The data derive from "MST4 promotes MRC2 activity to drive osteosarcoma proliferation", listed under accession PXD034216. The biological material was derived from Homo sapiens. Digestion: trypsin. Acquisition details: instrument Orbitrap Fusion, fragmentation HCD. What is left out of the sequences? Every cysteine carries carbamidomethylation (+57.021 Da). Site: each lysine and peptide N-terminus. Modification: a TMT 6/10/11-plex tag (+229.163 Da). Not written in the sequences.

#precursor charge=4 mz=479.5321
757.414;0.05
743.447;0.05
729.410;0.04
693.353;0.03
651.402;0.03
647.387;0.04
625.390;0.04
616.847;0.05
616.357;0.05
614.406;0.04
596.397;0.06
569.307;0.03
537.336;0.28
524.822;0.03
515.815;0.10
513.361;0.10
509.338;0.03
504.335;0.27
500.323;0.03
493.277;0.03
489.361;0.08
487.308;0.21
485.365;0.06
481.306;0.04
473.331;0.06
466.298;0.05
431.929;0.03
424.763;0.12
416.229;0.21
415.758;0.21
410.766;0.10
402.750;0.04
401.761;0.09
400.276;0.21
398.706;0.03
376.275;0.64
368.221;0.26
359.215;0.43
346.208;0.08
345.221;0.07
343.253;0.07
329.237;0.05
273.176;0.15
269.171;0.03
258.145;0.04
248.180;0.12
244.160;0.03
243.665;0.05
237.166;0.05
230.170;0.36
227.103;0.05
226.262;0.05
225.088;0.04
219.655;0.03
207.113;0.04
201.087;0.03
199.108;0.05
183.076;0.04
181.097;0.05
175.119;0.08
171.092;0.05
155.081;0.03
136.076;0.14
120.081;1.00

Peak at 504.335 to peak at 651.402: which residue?
Gap 147.067: phenylalanine (F), residue mass 147.068.

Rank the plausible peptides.
GIHPTIISESFQK (0.99)

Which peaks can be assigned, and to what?
120.081 is Imm-F; 376.275 is y1; 359.215 is b5-H2O 2+; 230.170 is whole tag; 537.336 is b3; 504.335 is y2; 368.221 is b5 2+; 400.276 is b2; 415.758 is b6-H2O 2+; 487.308 is y2-NH3; 424.763 is b6 2+; 515.815 is b8-H2O 2+; 199.108 is int. PT; 181.097 is int. PT-H2O; 481.306 is b7 2+; 244.160 is y2-NH3 2+; 509.338 is a3; 269.171 is b3 2+; 651.402 is y3; 524.822 is b8 2+

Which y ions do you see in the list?
y1, y2 and y3.